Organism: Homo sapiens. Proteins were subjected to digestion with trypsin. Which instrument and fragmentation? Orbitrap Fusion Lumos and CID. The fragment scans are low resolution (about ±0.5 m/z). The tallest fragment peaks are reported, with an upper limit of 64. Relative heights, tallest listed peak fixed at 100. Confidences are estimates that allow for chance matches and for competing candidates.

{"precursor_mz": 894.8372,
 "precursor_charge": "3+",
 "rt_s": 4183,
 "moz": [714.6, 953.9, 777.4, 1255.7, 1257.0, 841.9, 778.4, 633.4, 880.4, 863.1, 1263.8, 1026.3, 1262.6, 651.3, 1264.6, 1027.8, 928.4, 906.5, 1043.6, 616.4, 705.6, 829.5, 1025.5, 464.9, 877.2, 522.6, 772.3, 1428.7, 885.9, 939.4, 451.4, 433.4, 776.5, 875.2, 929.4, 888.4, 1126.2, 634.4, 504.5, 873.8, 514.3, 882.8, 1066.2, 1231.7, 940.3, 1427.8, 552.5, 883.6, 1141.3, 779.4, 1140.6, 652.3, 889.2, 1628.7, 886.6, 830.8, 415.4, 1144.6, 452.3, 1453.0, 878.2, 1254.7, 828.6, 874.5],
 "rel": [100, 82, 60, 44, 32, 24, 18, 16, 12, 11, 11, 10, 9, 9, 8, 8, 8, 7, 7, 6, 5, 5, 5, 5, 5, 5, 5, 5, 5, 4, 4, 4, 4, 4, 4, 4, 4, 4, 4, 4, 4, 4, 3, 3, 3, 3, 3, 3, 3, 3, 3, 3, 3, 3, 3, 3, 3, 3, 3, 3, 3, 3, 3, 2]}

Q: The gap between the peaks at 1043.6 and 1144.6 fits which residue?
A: The separation is 101.0, consistent with threonine (T) at residue mass 101.0.

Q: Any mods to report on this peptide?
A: Yes, record a TMTpro tag on the N-terminus and a TMTpro tag on K19.

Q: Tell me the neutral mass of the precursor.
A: 2681.490 Da, from (m/z − 1.00728) × 3.

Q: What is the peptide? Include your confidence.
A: (tmtpro)-QAEPVVVLDPVSTHEPQTK(tmtpro) 0.99

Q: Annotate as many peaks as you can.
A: 714.6 y10^2, 953.9 b15^2, 777.4 y4, 1255.7 b9, 778.4 y4 iso1, 633.4 b3, 880.4 b14-H2O^2 or b14-NH3^2, 928.4 b6, 906.5 y5, 1043.6 y6, 829.5 b5, 451.4 y1, 929.4 b6 iso1, 634.4 b3 iso1, 1066.2 b17^2, 1231.7 y8, 1427.8 y10, 552.5 y2, 1140.6 b8, 1144.6 y7, 828.6 y12^2

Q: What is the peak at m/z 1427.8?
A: That's y10 at m/z 1427.8, in other words the last 10 residues (PVSTHEPQTK), charge 1+.